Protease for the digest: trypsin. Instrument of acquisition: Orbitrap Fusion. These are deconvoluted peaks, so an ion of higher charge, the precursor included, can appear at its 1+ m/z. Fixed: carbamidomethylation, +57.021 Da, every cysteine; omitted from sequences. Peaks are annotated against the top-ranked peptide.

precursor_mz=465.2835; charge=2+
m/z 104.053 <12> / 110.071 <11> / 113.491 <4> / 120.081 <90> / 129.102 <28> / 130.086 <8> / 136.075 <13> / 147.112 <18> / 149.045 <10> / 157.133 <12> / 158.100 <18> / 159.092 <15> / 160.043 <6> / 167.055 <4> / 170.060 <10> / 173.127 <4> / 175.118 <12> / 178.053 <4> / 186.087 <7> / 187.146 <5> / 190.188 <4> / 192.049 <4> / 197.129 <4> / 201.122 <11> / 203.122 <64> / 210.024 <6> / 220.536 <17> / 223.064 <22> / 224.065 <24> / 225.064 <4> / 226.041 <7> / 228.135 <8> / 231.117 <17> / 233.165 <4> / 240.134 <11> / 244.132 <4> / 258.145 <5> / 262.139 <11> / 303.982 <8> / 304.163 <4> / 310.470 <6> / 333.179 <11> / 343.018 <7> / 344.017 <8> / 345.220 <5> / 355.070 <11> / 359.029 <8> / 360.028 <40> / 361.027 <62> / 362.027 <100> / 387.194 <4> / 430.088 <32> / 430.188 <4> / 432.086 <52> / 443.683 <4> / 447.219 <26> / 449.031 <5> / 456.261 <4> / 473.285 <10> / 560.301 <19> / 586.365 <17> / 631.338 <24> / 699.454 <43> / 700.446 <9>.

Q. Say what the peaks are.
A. 104.053 is immonium M, 175.118 is y1, 203.122 is a2, 231.117 is b2, 345.220 is y3, 456.261 is y4-NH3, 473.285 is y4, 586.365 is y5, 699.454 is y6

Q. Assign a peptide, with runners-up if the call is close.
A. MVLLQAVR
Confidence in the match: 98%